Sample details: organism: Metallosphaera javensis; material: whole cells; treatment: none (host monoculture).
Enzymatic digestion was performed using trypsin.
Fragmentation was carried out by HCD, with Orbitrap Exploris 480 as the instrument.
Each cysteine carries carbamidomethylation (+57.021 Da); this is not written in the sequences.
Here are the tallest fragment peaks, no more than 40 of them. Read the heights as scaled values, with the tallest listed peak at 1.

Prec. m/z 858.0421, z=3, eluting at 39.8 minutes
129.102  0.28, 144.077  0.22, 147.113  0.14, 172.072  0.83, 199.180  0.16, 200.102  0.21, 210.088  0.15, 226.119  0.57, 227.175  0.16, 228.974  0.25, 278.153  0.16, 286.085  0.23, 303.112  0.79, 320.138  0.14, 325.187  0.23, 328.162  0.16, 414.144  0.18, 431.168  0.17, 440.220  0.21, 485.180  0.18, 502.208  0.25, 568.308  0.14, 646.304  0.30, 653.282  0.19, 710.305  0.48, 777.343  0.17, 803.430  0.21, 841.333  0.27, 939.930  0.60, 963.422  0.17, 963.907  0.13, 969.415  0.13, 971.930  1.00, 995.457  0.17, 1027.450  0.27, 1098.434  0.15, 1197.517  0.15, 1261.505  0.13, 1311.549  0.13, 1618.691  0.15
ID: NGMQAQPQVDKNYEQMGPM(ox)MMK
Confidence in the match: weak
Also possible: NGMQAQPQVDKNYEQMGPMM(ox)MK [weak]
Ion assignments (best match): 147.113 = y1, 278.153 = y2, 653.282 = y5, 710.305 = y6, 841.333 = y7, 969.415 = y8, 1098.434 = y9, 1261.505 = y10, 1618.691 = y13, 971.930 = y16 2+, 172.072 = b2, 303.112 = b3, 431.168 = b4, 502.208 = b5, 129.102 = y1-H2O, 646.304 = y6-CH4SO, 777.343 = y7-CH4SO, 1197.517 = y10-CH4SO, 1311.549 = y11-CH4SO, 939.930 = y16-CH4SO 2+, 963.422 = y16-NH3 2+, 1027.450 = y17-NH3 2+, 286.085 = b3-NH3, 414.144 = b4-NH3, 485.180 = b5-NH3, 144.077 = a2, 200.102 = int(QA), 226.119 = int(QP), 325.187 = int(PQV), 328.162 = int(QAQ), 568.308 = int(PQVDK)